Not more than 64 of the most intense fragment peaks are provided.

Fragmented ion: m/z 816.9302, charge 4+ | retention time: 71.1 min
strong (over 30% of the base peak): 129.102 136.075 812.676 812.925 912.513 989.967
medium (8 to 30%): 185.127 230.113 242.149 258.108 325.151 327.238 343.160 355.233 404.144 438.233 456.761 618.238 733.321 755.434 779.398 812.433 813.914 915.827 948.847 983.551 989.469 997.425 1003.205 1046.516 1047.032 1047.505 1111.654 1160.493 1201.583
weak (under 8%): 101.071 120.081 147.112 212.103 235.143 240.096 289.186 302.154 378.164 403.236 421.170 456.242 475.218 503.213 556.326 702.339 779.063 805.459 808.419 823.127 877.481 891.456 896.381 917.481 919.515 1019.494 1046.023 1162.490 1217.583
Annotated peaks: y1 +K (147.112); y3 +AA (289.186); y9 (912.513); y9++ (456.761); y10 +A (983.551); y11 +K (1111.654); y11++ (556.326); y15++ (755.434); y24+++ (823.127); y25+++ +Y (877.481); y26+++ +D (915.827); y27+++ +V (948.847); y28+++ +Y (1003.205); b2 +QE (258.108); b3 +Y (421.170); y1-H2O (129.102); b2-H2O (240.096); b3-NH3 (404.144); b4-NH3 (503.213); b5-NH3 (618.238); a1 (101.071); a2 (230.113); precursor-H2O++++ (812.433); precursor-NH3++++ (812.676); int. VVK (327.238); int. AEAA (343.160); int. YVD (378.164); imm. Y (136.075); precursor-NH3++++ M+1 (812.925)
Putative peptide: QEYVDYSESAKKEVVAEVVKAPQVVAEAAK (90%)
Modified residues: none
Theoretical neutral mass: 3263.6925 Da
Cleavages seen: 11 of 29
Protein match: H/ACA ribonucleoprotein complex subunit DKC1 (DKC1, O60832)
Position in protein: 414-443
Protein's organism: Homo sapiens
Residues whose order the peaks leave open: Q1-E2, S7-V15, A16-V19, P22-E27

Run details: Sample source (organism): Homo sapiens. Sample conditions: extract: whole proteome; method: triplex SILAC (light/medium/heavy), basic reversed-phase fractionation, Q Exactive; silac mix: light lenalidomide 1 uM, medium lenalidomide 10 uM, heavy DMSO; fraction: 07. Digestion was done with trypsin. Peptide fragmentation: HCD.